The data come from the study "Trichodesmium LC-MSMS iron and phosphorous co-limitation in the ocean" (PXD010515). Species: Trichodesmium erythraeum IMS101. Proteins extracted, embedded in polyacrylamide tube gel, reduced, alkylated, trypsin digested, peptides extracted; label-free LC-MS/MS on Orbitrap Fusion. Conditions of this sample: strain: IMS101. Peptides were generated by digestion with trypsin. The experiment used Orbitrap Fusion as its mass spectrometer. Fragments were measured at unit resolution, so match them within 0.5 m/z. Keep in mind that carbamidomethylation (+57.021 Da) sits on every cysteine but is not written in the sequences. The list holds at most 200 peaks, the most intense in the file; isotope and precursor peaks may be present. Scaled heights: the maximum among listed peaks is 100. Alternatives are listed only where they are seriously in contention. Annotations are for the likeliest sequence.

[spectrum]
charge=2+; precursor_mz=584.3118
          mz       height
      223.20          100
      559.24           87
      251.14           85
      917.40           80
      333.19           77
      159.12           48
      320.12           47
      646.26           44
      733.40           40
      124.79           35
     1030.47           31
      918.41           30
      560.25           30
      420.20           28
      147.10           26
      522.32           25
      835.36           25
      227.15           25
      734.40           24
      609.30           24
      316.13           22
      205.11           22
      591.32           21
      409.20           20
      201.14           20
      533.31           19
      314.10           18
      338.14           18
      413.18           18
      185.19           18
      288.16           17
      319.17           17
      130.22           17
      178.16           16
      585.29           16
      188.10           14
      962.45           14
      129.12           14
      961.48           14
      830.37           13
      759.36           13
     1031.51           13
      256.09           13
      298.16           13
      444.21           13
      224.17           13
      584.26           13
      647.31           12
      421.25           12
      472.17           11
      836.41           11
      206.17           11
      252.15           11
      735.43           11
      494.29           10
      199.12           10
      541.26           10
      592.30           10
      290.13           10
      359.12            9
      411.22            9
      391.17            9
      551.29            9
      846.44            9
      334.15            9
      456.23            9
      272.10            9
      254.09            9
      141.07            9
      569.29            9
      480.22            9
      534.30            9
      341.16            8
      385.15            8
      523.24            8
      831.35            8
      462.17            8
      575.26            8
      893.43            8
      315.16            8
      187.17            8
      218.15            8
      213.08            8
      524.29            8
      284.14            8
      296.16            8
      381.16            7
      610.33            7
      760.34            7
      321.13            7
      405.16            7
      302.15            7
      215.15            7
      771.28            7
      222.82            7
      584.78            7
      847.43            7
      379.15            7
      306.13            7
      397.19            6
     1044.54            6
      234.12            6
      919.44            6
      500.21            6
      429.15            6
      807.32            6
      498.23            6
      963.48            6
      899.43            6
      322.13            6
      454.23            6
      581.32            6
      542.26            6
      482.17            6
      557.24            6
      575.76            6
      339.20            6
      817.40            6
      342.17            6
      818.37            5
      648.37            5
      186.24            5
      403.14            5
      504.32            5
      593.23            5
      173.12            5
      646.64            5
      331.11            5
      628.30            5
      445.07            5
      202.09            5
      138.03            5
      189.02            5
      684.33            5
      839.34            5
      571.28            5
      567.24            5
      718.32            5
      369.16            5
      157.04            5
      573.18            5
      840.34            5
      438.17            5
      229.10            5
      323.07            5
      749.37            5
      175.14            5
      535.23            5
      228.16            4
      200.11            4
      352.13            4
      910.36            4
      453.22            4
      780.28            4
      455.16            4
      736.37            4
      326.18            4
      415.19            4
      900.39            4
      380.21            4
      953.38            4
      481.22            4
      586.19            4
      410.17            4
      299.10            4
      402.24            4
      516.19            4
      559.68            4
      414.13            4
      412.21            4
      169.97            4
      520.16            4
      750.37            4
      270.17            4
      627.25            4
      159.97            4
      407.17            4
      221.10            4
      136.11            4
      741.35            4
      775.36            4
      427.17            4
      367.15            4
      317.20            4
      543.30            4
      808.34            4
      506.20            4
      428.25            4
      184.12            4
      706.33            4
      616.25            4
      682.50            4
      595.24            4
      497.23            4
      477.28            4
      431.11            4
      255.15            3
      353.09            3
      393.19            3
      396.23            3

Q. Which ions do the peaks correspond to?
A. 223.20 [a2] | 559.24 [y4] | 251.14 [b2] | 917.40 [y8] | 333.19 [y2] | 159.12 [immonium W] | 320.12 [b3-H2O] | 646.26 [y5] | 1030.47 [y9] | 918.41 [y8+i] | 147.10 [y1] | 522.32 [b5] | 835.36 [b8] | 609.30 [b6] | 316.13 [y2-NH3] | 591.32 [b6-H2O] | 409.20 [b4] | 338.14 [b3] | 129.12 [y1-H2O] | 830.37 [y7] | 759.36 [y6] | 1031.51 [y9+i] | 444.21 [y3-H2O] | 836.41 [b8+i] | 541.26 [y4-H2O] | 592.30 [b6-H2O+i] | 391.17 [b4-H2O] | 523.24 [b5+i] | 831.35 [y7+i] | 462.17 [y3] | 575.26 [p-H2O^2] | 381.16 [a4] | 610.33 [b6+i] | 760.34 [y6+i] | 899.43 [y8-H2O] | 817.40 [b8-H2O] | 628.30 [y5-H2O] | 445.07 [y3-H2O+i] | 410.17 [b4+i] | 741.35 [y6-H2O] | 706.33 [b7]

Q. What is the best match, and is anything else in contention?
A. HLSAISPEWK (secure)

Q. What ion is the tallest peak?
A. m/z 223.20 is labelled a2, which refers to the first 2 residues (HL), charge 1+, minus CO.

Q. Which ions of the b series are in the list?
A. b2, b3, b4, b5, b6, b7 and b8.